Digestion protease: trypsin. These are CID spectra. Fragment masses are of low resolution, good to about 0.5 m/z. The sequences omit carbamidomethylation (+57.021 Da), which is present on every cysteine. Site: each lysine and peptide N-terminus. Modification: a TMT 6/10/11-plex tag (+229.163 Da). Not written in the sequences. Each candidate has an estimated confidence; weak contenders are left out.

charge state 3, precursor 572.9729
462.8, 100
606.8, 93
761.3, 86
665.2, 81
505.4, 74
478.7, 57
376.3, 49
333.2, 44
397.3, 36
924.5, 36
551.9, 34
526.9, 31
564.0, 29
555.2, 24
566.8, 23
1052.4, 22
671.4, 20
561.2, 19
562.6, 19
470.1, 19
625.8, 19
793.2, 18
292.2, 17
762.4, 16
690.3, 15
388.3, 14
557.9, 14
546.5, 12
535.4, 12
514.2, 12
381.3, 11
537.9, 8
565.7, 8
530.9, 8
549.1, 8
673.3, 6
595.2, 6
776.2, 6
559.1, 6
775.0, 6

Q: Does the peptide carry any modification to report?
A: Negative.

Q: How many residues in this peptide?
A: Peptide length = 10 residues.

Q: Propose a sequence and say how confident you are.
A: AEFLAYQCEK, almost certain

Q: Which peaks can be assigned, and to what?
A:
- 376.3: y1
- 505.4: y2
- 665.2: y3
- 333.2: y3++
- 793.2: y4
- 397.3: y4++
- 478.7: y5++
- 514.2: y6++
- 690.3: b4
- 761.3: b5
- 381.3: b5++
- 924.5: b6
- 462.8: b6++
- 1052.4: b7
- 526.9: b7++
- 606.8: b8++
- 671.4: b9++
- 776.2: y4-NH3
- 673.3: b4-NH3
- 549.1: a3
- 762.4: b5 M+1

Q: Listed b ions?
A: b4, b5, b6, b7, b8 and b9.

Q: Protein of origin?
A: V-type proton ATPase subunit B, kidney isoform (Atp6v1b1, Q91YH6), residues 276 to 285 (other genes whose proteins hold it: 1).

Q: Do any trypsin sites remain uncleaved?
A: Zero missed sites.